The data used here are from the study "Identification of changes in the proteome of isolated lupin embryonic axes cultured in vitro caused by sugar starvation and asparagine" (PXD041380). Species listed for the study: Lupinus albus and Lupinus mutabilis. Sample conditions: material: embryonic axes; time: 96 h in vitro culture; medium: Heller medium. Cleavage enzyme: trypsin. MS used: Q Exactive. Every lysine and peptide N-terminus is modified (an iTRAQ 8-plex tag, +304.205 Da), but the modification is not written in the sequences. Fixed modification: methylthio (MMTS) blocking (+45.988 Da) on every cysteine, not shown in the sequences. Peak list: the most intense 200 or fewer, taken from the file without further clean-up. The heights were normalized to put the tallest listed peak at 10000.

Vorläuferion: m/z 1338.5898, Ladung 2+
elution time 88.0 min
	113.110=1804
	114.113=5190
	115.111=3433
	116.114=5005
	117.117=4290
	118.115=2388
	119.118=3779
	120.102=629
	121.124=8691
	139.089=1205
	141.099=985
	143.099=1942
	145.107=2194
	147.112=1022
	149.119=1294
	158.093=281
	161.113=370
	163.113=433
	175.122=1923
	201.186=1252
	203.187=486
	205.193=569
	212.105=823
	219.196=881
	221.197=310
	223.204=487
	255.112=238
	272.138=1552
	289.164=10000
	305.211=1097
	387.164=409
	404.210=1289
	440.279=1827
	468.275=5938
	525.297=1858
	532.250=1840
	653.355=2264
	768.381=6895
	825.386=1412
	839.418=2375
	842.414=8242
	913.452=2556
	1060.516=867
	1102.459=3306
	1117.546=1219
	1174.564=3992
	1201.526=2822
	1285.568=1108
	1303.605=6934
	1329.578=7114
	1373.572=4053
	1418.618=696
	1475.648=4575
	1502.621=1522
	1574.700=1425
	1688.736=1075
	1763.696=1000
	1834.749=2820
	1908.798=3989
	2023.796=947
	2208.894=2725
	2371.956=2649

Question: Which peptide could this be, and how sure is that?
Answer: YGQDACNVGDEGGFAPNVQDNR
Confidence in the match: 99%
Close rivals: nothing close

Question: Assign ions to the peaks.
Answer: {"113.110": "reporter", "114.113": "reporter", "115.111": "reporter", "116.114": "reporter", "117.117": "reporter", "118.115": "reporter", "119.118": "reporter", "120.102": "reporter", "158.093": "y1-17", "175.122": "y1", "272.138": "y2-17", "289.164": "y2", "305.211": "whole tag", "387.164": "y3-17", "440.279": "a1", "468.275": "b1", "525.297": "b2", "532.250": "y4", "653.355": "b3", "768.381": "b4", "825.386": "y7-17", "839.418": "b5", "842.414": "y7", "913.452": "y8", "1060.516": "y9", "1102.459": "b7", "1117.546": "y10", "1174.564": "y11", "1201.526": "b8", "1285.568": "y12-18", "1303.605": "y12", "1329.578": "precursor-18^2+", "1373.572": "b10", "1418.618": "y13", "1475.648": "y14", "1502.621": "b11", "1574.700": "y15", "1688.736": "y16", "1763.696": "b14", "1834.749": "b15", "1908.798": "y18", "2023.796": "y19", "2208.894": "y21"}

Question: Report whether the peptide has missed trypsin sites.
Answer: No site was missed.

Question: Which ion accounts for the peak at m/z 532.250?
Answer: At m/z 532.250 the ion is y4, which denotes the last 4 residues (QDNR), charge 1+.